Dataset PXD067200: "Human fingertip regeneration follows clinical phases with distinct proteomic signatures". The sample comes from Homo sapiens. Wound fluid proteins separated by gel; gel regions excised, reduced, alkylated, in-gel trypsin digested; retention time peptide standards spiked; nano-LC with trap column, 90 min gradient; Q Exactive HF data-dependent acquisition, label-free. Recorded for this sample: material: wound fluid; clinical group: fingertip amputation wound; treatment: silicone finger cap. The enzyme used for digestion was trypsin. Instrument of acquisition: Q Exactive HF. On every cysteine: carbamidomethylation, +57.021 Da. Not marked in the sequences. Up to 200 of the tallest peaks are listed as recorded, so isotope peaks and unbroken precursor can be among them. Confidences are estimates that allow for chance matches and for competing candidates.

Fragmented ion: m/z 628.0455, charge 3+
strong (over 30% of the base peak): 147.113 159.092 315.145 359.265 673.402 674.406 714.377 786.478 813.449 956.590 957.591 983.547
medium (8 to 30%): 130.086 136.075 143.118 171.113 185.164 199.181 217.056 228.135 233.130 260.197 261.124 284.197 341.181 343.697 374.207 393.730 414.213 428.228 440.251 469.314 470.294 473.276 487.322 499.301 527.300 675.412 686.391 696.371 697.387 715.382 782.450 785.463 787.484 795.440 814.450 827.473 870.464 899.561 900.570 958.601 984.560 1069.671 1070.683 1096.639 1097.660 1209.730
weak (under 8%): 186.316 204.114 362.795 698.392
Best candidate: [Delta:H(2)C(2)]-EGKPYLVLGLLWQVIK
Probability: 70%
Next best: none in contention
Fragment assignments:
mz,ion
147.113,y1+
260.197,y2+
359.265,y3+
487.322,y4+
673.402,y5+
786.478,y6+
899.561,y7+
956.590,y8+
1069.671,y9+
341.181,b3+
714.377,b6+
813.449,b7+
983.547,b9+
1096.639,b10+
1209.730,b11+
130.086,y1-NH3+
469.314,y4-H2O+
470.294,y4-NH3+
696.371,b6-H2O+
795.440,b7-H2O+
686.391,a6+
143.118,int. LG-CO
171.113,int. LG
228.135,int. QV
233.130,int. PY-CO
261.124,int. PY
284.197,int. LGL
315.145,int. WQ
374.207,int. PYL
414.213,int. WQV
428.228,int. LWQ
473.276,int. PYLV
527.300,int. LWQV
136.075,imm(Y)
159.092,imm(W)
674.406,y5+ M+1
675.412,y5+ M+2
715.382,b6+ M+1
787.484,y6+ M+1
814.450,b7+ M+1
900.570,y7+ M+1
957.591,y8+ M+1
958.601,y8+ M+2
1070.683,y9+ M+1